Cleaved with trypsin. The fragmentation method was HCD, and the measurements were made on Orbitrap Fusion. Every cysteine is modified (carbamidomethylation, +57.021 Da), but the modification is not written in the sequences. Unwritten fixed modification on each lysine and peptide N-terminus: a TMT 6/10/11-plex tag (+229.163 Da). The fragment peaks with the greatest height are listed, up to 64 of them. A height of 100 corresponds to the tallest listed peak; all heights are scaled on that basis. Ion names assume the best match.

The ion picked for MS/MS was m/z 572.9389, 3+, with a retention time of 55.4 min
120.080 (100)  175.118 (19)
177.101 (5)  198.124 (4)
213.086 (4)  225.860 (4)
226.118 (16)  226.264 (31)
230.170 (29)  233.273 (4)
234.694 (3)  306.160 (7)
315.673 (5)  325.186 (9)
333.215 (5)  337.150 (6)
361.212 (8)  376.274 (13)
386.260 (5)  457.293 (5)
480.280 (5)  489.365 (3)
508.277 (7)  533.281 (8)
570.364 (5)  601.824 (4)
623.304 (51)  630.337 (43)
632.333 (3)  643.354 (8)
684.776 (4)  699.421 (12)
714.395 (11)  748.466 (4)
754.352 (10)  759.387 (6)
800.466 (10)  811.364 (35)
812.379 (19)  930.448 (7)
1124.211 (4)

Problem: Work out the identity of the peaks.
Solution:
* 175.118 = y1
* 306.160 = y2
* 533.281 = y4
* 630.337 = y5
* 315.673 = y5²⁺
* 759.387 = y6
* 361.212 = b1
* 508.277 = b2
* 623.304 = b3
* 754.352 = b4
* 811.364 = b5
* 333.215 = a1
* 480.280 = a2
* 198.124 = internal-PQ-CO
* 226.118 = internal-PQ
* 325.186 = internal-PQV
* 120.080 = immonium F
* 230.170 = whole tag

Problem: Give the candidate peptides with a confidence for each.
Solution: MFDMGFEPQVMR (secure)